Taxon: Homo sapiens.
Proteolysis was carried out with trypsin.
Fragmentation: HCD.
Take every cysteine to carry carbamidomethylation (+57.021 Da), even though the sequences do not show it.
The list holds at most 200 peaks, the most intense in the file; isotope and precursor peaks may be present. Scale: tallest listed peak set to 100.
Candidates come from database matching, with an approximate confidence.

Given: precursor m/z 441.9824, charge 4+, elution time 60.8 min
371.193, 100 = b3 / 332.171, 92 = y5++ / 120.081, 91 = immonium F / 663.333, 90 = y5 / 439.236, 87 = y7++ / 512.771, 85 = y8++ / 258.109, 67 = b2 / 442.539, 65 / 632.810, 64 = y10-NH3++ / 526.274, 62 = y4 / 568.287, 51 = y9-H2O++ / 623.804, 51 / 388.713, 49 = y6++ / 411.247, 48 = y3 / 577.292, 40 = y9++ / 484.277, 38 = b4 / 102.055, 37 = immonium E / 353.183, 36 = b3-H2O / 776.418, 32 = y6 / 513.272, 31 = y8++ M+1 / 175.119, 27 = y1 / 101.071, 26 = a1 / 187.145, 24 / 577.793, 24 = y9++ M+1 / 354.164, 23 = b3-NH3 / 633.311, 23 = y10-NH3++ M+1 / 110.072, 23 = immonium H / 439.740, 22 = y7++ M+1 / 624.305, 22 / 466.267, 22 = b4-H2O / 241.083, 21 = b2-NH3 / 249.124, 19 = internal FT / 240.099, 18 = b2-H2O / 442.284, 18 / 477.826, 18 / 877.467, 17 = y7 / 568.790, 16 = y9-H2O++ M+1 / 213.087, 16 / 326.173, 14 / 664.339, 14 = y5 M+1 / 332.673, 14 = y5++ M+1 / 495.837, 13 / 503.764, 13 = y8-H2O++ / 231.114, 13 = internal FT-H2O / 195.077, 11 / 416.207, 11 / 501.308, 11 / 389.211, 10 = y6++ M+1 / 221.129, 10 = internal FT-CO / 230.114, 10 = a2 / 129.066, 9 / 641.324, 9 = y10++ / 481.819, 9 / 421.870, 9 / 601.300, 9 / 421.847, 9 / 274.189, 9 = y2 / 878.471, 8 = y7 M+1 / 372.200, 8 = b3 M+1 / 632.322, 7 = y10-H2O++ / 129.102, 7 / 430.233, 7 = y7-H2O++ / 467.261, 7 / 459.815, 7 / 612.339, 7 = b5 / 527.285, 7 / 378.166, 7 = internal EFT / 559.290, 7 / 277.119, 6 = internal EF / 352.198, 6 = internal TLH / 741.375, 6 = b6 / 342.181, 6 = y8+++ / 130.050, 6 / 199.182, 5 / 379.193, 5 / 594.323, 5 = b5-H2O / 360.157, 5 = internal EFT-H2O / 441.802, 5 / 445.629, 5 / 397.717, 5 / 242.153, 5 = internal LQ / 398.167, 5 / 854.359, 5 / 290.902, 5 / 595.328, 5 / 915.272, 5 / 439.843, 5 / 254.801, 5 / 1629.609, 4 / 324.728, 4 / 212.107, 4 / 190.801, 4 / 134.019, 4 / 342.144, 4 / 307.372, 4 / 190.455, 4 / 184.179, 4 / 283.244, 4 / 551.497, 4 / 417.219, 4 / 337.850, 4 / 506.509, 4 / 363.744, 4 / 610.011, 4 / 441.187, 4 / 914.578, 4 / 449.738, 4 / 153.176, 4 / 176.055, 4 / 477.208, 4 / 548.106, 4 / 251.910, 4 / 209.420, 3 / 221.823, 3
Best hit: QEILQEFTLHDHVR, 99%
Modified residues: none
Error: +2.8 ppm
Matched intensity: 75%
Species: Homo sapiens
Neutral mass: 1763.900 Da
Order taken from the database: Q1-E2